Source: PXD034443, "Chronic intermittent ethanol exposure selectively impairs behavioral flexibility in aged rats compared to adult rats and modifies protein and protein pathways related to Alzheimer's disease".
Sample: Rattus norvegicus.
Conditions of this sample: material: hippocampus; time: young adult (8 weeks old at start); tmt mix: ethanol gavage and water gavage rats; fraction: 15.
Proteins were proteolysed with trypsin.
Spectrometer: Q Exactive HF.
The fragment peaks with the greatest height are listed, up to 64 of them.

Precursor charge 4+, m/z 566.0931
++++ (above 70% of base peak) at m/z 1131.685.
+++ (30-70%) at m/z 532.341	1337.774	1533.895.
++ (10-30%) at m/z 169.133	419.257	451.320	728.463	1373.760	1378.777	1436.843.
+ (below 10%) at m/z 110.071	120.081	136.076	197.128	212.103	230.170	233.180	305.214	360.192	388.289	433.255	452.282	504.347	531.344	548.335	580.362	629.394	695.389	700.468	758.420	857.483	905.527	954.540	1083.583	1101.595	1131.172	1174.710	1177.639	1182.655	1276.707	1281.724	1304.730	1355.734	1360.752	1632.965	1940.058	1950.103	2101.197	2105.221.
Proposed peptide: (tmtpro)-NLPVPVYLRPLDEK(tmtpro), confident
Theoretical neutral mass: 2260.3440 Da | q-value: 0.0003 | Protein match: C-Jun-amino-terminal kinase-interacting protein 4 (Spag9, A0A0G2K6E8) | Protein positions: 672-685
Annotated peaks: 136.076 imm Y; 169.133 internal PV-CO; 197.128 internal PV; 305.214 tag ion; 360.192 internal PVY; 419.257 b_1; 433.255 internal YLR; 451.320 y_1; 504.347 a_2; 532.341 b_2; 580.362 y_2; 629.394 b_3; 695.389 y_3; 700.468 a_4; 728.463 b_4; 905.527 y_5; 1131.172 p^2+; 1174.710 y_7; 1337.774 y_8; 1436.843 y_9; 1533.895 y_10; 1632.965 y_11